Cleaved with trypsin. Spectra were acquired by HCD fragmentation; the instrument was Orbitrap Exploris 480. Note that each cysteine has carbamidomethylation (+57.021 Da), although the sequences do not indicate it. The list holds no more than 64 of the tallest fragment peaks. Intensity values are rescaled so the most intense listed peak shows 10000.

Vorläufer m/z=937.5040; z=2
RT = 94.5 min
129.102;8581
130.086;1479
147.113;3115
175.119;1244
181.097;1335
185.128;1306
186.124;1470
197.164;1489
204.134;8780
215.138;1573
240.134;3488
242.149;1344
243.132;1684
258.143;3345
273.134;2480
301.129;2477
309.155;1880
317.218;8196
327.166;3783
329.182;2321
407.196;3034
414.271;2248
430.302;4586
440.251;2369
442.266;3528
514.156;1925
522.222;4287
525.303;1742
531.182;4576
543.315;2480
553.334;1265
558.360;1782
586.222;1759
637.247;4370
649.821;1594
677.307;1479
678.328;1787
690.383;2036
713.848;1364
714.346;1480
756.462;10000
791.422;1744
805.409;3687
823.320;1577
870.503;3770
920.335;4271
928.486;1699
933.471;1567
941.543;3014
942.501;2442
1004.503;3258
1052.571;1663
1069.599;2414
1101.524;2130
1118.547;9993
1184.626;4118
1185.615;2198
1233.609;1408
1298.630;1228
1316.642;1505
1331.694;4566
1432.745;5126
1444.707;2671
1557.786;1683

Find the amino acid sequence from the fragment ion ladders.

Precursor (2+) at m/z 937.5040: neutral mass 1872.993 Da.

y-ion series, C-terminus onward, starting at 19.018 (water plus a proton):
y1 147.113: +128.095 = K
y2 204.134: +57.021 = G
y3 317.218: +113.084 = L/I
y4 430.302: +113.084 = L/I
y5 558.360: +128.058 = Q
y7 756.462: +198.102 = possibly P + T
y8 870.503: +114.041 = N
y9 941.543: +71.040 = A
y10 1069.599: +128.056 = Q
y11 1184.626: +115.027 = D
y12 1331.694: +147.068 = F
y13 1432.745: +101.051 = T
What remains between the final y ion and the whole peptide (MH+)? 441.26 = a gap of unknown composition

The b ladder begins at 1.007 (a proton) and is read from the N-terminus:
b2 258.143: +257.136 = possibly A + W, or E + K, or R + T
b3 329.182: +71.039 = A
b4 442.266: +113.084 = L/I
b5 543.315: +101.049 = T
b6 690.383: +147.068 = F
b7 805.409: +115.026 = D
b8 933.471: +128.062 = Q
b9 1004.503: +71.032 = A
b10 1118.547: +114.044 = N
b12 1316.642: +198.095 = possibly P + T
b13 1444.707: +128.065 = Q
b14 1557.786: +113.079 = L/I
Final b -> MH+ less water: 298.20 = a gap of unknown composition

The steps fix [gap 257.136]ALTFDQAN[gap 198.095]QLLGK, where a mass stands for residues that they leave open. L stands for leucine or isoleucine, which have the same mass.

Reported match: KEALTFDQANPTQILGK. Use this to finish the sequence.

257.136 Da is KE, whose residues add up to 257.138.
198.095 Da is PT, whose residues add up to 198.100.
Peptide mass: 1872.995 Da (calculated).

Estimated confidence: confident, 99%
Fragment ions:
129.102  y1-H2O
130.086  y1-NH3
147.113  y1
185.128  int(AL)
186.124  y2-H2O
204.134  y2
215.138  int(LT)
240.134  b2-H2O
242.149  int(QI)
258.143  b2
309.155  int(PTQ-H2O)
317.218  y3
327.166  int(PTQ)
329.182  b3
414.271  a4
430.302  y4
440.251  int(PTQI)
442.266  b4
525.303  b5-H2O
543.315  b5
553.334  int(PTQIL)
558.360  y5
649.821  b12-H2O²⁺
690.383  b6
713.848  b13-H2O²⁺
714.346  b13-NH3²⁺
756.462  y7
805.409  b7
870.503  y8
933.471  b8
941.543  y9
1004.503  b9
1052.571  y10-NH3
1069.599  y10
1101.524  b10-NH3
1118.547  b10
1184.626  y11
1298.630  b12-H2O
1316.642  b12
1331.694  y12
1432.745  y13
1444.707  b13
1557.786  b14